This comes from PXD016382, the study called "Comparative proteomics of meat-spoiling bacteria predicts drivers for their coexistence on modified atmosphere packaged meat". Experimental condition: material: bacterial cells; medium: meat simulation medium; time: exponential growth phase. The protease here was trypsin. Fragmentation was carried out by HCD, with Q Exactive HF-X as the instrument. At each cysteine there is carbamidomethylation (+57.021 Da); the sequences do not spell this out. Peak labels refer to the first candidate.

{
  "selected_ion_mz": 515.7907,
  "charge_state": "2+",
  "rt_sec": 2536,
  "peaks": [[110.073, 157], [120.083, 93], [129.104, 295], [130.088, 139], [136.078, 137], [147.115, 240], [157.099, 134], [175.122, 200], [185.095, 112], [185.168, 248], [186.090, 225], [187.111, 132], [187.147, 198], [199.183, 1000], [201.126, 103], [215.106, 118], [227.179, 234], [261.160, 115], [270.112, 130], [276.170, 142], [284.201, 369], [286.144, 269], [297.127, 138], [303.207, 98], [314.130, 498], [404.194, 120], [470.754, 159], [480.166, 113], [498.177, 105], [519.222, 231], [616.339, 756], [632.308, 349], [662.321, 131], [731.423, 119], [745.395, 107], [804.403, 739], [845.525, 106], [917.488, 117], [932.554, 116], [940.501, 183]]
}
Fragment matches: y1 = 147.115 | y6 = 616.339 | y8 = 804.403 | y9 = 917.488 | b2 = 227.179 | b3 = 284.201 | y1-H2O = 129.104 | y1-NH3 = 130.088 | a2 = 199.183 | internal-TV = 201.126 | internal-PGD = 270.112
Best candidate: IIGMPGDTVK (confident, 99%)
PTMs: none
Formula: C45H79N11O14S
Calculated monoisotopic mass: 1029.5529 Da
Share of listed intensity explained: 46%
Bond coverage: 5 of 9
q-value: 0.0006